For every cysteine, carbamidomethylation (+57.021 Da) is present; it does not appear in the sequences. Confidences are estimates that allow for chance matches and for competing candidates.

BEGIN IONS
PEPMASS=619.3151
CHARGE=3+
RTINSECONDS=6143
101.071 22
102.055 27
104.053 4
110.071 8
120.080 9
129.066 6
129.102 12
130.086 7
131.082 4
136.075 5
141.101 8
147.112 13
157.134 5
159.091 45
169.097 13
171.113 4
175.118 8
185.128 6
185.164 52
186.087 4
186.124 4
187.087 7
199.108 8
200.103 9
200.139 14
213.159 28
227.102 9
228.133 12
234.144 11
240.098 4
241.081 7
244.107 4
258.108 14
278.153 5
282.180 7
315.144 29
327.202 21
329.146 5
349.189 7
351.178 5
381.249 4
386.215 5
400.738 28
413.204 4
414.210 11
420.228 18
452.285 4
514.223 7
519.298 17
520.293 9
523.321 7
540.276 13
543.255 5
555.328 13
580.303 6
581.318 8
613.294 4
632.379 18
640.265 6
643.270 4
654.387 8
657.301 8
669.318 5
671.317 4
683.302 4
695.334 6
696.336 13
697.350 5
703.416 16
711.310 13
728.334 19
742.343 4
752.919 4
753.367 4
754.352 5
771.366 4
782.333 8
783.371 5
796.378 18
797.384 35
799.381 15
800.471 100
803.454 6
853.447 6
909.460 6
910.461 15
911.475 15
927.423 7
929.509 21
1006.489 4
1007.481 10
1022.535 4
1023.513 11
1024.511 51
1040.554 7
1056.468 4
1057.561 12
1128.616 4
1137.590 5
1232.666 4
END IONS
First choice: AGWVENAAQEPALVAAMK
How sure: 0.99
Modified residues: none
Molecular formula: C82H130N22O25S
Theoretical neutral mass: 1854.9298 Da
Backbone bonds with an ion: 16 of 17
Stretches of unproven order: A1-G2
Ion assignments:
101.071 → a2
102.055 → E immonium
104.053 → M immonium
129.066 → b2
129.102 → y1-H2O
130.086 → y1-NH3
141.101 → internal PA-CO
147.112 → y1
157.134 → internal AL-CO
159.091 → W immonium
169.097 → internal PA
171.113 → internal VA
185.128 → internal AL
186.087 → internal NA
199.108 → internal EP-CO
200.103 → internal AQ
227.102 → internal EP
240.098 → internal QE-H2O
244.107 → internal GW
258.108 → internal QE
278.153 → y2
282.180 → internal PAL
315.144 → b3
329.146 → internal AQE
349.189 → y3
381.249 → internal PALV
386.215 → a4
400.738 → y8²⁺
414.210 → b4
420.228 → y4
452.285 → internal PALVA
519.298 → y5
523.321 → internal PALVAA
543.255 → b5
632.379 → y6
640.265 → b6-NH3
657.301 → b6
703.416 → y7
711.310 → b7-NH3
728.334 → b7
799.381 → b8
800.471 → y8
927.423 → b9
929.509 → y9
1040.554 → y10-NH3
1056.468 → b10
1057.561 → y10
1128.616 → y11
Probable co-eluting peptide: VLNLTDYLER [z=2] - y1 175.118, b2 213.159, b3 327.202, y5 695.334, y6 796.378, y7 909.460, y8 1023.513

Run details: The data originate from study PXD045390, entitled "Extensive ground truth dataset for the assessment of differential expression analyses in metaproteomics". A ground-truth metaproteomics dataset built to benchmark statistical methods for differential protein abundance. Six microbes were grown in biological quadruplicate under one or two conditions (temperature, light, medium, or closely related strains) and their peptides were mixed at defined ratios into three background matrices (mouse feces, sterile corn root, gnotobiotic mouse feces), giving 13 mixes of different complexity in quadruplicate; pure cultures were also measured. Digestion enzyme: trypsin. MS2 spectra: HCD, acquired on Orbitrap Exploris 480.